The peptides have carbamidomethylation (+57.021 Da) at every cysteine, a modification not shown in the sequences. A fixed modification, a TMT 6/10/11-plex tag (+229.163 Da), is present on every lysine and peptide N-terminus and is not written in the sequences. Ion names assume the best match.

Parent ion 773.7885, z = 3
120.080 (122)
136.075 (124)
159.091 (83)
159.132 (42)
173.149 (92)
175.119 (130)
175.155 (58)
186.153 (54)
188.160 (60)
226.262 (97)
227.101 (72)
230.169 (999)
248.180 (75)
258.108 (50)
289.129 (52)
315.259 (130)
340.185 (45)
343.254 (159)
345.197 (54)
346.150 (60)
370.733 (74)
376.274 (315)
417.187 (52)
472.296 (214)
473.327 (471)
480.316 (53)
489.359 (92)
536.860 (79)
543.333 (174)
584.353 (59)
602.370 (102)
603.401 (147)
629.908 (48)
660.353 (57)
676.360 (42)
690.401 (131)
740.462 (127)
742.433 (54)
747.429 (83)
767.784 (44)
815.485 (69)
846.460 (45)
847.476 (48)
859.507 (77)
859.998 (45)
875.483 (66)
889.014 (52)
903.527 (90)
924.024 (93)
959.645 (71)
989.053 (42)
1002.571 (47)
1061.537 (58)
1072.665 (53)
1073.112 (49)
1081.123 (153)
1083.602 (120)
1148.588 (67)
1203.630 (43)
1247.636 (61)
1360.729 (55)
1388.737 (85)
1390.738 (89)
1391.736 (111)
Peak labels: 376.274 y1, 473.327 y2, 602.370 y3, 480.316 y4 2+, 536.860 y5 2+, 629.908 y7 2+, 815.485 y11 2+, 889.014 y12 2+, 989.053 y14 2+, 343.254 b1, 472.296 b2, 543.333 b3, 690.401 b4, 747.429 b5, 875.483 b6, 1061.537 b8, 1148.588 b9, 1247.636 b10, 1360.729 b11, 859.507 b12 2+, 924.024 b13 2+, 584.353 y3-H2O, 315.259 a1, 767.784 p-H2O 3+, 227.101 int. EP, 120.080 imm. F, 230.169 cleaved tag
Rank 1: LEAFGQGESVLKEPK (prob. 0.99)
Formula: C97[13C]12H178N21[15N]3O30 | Calculated mass: 2318.3454 Da | Share of listed intensity explained: 58% | Backbone bonds with an ion: 13 of 14 | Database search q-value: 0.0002 | From protein: Protein misato homolog 1 (MSTO1, Q9BUK6) | Position in protein: 192-206 | Taxon: Homo sapiens | Observed mass: 2318.344 Da

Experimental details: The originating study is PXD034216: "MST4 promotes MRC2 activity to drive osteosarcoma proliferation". Species sampled: Homo sapiens. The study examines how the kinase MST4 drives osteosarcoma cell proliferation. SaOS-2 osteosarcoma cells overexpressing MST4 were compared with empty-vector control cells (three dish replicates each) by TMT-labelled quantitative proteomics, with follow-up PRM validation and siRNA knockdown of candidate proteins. Proteins were proteolysed with trypsin. Spectra were acquired by HCD fragmentation; the instrument was Orbitrap Fusion.